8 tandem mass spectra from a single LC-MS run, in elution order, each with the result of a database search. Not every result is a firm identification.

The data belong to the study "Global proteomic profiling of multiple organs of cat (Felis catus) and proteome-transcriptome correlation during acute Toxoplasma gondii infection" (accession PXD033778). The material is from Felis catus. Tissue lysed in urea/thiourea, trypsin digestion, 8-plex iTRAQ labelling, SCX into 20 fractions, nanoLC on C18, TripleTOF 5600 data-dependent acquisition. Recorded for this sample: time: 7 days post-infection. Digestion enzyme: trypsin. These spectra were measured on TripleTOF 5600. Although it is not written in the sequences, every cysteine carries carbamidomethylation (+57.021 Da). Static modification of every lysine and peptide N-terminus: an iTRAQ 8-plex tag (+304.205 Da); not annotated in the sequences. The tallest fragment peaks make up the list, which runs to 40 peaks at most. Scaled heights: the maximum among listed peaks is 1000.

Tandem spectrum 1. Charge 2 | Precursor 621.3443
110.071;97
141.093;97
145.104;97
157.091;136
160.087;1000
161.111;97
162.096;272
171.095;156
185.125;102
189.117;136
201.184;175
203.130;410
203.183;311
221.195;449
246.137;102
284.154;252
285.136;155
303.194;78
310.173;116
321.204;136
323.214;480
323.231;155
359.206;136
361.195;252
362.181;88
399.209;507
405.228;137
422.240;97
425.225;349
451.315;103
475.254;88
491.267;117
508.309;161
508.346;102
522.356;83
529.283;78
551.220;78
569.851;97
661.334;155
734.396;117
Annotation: no ion series assigned
Best match: no peptide assigned

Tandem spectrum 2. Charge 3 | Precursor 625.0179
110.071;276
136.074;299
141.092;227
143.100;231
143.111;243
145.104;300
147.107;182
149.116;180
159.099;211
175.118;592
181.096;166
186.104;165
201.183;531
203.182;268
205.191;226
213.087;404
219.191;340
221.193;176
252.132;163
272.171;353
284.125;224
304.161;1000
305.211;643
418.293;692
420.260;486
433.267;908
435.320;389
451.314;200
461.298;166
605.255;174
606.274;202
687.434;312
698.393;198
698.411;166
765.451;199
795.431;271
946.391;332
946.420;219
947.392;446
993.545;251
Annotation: 175.118 -> y1, 304.161 -> y2, 698.393 -> y6, 795.431 -> y7, 993.545 -> y9, 433.267 -> b1, 252.132 -> internal PPG, 305.211 -> intact tag
Best match: QPPGPVPTPPLPSER
Match confidence: 65%

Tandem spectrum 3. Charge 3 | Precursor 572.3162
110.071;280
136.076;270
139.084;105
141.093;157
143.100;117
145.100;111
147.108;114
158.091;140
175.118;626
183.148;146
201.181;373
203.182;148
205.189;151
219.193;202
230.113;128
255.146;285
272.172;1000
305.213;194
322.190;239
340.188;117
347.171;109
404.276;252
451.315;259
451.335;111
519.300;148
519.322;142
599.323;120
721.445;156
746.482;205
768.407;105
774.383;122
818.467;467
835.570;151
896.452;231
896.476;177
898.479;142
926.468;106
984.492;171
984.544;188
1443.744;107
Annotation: 175.118 -> y1, 272.172 -> y2, 774.383 -> y6, 599.323 -> y10^2+, 404.276 -> b1, 158.091 -> y1-NH3, 255.146 -> y2-NH3, 340.188 -> internal PLE, 305.213 -> intact tag
Best match: VNGRPLEMIEPR
Match confidence: 65%

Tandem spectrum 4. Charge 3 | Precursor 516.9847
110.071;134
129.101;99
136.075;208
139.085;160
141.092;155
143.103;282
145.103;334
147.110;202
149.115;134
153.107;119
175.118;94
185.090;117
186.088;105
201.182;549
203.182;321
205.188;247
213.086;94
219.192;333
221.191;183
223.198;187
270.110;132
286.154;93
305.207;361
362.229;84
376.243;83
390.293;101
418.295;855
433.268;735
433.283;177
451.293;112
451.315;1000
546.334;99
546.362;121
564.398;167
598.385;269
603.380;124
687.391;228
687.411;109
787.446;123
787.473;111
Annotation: 451.315 -> y1, 564.398 -> y2, 418.295 -> b1, 687.391 -> b4, 270.110 -> internal PDG
Best match: LPDGIGQLK
Match confidence: 55%
Other candidates: LTERFFK 10%

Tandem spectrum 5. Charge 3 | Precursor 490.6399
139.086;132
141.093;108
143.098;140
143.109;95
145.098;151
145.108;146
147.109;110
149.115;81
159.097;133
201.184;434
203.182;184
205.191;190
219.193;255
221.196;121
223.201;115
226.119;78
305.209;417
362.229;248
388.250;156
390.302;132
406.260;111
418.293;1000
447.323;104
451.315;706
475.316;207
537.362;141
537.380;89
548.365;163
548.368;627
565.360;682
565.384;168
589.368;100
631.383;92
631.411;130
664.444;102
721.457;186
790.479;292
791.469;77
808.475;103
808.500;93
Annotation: no ion series assigned
Best match: unidentified

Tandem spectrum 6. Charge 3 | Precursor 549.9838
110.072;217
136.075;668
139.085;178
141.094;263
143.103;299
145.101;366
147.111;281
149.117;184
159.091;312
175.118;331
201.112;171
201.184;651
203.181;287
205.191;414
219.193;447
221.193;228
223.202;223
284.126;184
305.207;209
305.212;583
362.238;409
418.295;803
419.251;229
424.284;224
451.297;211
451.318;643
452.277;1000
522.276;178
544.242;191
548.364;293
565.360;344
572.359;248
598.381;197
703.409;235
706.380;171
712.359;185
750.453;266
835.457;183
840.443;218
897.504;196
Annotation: 451.318 -> y1, 840.443 -> y4, 418.295 -> b1, 136.075 -> immonium Y, 305.212 -> intact tag
Best match: LARYMEEK
Match confidence: 45%

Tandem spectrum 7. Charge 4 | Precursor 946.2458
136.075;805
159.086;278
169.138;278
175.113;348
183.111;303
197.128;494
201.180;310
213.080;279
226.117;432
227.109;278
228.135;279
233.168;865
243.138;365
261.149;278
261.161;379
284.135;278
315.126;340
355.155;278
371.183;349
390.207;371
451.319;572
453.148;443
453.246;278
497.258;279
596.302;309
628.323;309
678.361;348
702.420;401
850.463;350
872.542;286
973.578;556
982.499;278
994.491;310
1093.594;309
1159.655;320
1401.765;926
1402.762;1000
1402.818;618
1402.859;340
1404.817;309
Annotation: no ion series assigned
Best match: unassigned

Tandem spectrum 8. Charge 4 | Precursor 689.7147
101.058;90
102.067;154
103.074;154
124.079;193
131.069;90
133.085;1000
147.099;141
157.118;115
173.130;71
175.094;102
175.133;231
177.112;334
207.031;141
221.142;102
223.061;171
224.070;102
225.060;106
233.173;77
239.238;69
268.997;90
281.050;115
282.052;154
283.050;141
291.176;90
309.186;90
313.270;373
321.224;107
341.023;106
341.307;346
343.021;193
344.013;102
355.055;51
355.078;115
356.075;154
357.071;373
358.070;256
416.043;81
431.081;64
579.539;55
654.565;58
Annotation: no ion series assigned
Best match: unassigned